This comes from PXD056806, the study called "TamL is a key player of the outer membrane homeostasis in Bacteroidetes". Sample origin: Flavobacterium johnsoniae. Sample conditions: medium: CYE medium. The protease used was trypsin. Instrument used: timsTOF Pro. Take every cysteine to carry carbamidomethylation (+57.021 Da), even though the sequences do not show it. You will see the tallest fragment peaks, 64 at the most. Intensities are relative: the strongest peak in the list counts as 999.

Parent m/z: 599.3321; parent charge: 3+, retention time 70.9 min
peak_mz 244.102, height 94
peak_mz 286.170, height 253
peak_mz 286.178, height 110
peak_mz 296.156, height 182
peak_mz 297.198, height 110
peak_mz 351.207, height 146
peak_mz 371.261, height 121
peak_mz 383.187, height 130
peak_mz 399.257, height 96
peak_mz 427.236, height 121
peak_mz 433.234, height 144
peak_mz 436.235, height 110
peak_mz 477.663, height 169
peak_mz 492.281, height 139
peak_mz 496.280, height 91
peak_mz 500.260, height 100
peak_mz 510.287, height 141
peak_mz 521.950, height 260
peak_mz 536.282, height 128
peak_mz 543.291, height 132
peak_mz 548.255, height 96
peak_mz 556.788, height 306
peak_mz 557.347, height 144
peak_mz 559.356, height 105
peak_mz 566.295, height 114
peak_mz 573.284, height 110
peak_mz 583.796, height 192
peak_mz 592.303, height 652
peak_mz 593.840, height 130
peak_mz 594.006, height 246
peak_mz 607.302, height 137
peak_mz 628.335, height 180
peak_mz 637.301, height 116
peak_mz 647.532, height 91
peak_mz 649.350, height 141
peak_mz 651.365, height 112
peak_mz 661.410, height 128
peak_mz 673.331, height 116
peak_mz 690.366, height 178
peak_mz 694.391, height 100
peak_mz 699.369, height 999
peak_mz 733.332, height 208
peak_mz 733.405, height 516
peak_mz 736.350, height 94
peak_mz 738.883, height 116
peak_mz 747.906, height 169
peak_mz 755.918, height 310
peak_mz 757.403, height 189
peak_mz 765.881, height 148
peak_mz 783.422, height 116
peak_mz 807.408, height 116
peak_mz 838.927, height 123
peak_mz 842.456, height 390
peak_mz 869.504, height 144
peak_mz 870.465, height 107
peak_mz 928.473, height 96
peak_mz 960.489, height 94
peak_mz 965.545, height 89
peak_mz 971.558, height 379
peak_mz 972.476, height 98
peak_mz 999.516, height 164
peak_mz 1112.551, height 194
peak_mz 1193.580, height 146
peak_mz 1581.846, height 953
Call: LTALTLANAGHSVIAGMR 90%
Calculated monoisotopic mass: 1794.9774 Da
Error: -1.7 ppm
Matched intensity: 39%
Bond coverage: 8 of 17
Source protein: NADP-dependent 3-hydroxy acid dehydrogenase YdfG (SAMN05444388_104394, A0A1M5N215)
Measured neutral mass: 1794.974 Da
Residues the ladder does not order: L1-T2, T5-L6, N8-A9, S12-R18
Annotation: 733.405 [y7], 870.465 [y8], 1112.551 [y11], 556.788 [y11++], 592.303 [y12++], 699.369 [y14++], 755.918 [y15++], 1581.846 [y16], 286.178 [b3], 399.257 [b4], 869.504 [b9], 583.796 [y12-NH3++], 690.366 [y14-H2O++]